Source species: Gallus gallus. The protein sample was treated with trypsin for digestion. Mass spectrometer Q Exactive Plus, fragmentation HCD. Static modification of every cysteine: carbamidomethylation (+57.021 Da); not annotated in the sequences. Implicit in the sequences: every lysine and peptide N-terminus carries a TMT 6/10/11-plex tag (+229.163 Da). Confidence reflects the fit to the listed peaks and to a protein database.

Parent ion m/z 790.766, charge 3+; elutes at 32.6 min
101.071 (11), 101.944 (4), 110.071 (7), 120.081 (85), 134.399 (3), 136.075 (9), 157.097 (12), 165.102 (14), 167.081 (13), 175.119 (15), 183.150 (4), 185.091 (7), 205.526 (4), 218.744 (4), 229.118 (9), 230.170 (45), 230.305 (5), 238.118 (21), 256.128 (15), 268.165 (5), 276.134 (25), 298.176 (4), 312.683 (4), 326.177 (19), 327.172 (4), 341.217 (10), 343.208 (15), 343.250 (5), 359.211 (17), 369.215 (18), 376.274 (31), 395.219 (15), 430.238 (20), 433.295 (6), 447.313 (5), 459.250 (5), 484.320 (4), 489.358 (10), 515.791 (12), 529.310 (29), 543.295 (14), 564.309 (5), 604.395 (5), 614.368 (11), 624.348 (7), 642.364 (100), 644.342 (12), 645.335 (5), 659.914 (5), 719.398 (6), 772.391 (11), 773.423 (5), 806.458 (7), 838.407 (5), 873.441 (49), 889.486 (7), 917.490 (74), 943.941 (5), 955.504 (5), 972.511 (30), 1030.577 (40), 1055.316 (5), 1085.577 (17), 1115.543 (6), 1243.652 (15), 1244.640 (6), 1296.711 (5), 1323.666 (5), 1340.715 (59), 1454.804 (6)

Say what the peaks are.
* 175.12 = y1
* 343.21 = y3
* 430.24 = y4
* 529.31 = y5
* 644.34 = y6
* 772.39 = y7
* 873.44 = y8
* 972.51 = y9
* 1085.58 = y10
* 1243.65 = y12
* 1340.72 = y13
* 359.21 = b1
* 543.30 = b3
* 642.36 = b4
* 917.49 = b6
* 1030.58 = b7
* 326.18 = y3-NH3
* 624.35 = b4-H2O
* 614.37 = a4
* 157.10 = int(PS-CO)
* 167.08 = int(PS-H2O)
* 185.09 = int(PS)
* 238.12 = int(PSA-H2O)
* 256.13 = int(PSA)
* 276.13 = int(FQ)
* 298.18 = int(LPS)
* 369.22 = int(LPSA)
* 101.07 = imm(Q)
* 120.08 = imm(F)
* 230.17 = intact tag

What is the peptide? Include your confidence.
EPSVFQLPSALVTQDVSPAR (0.99)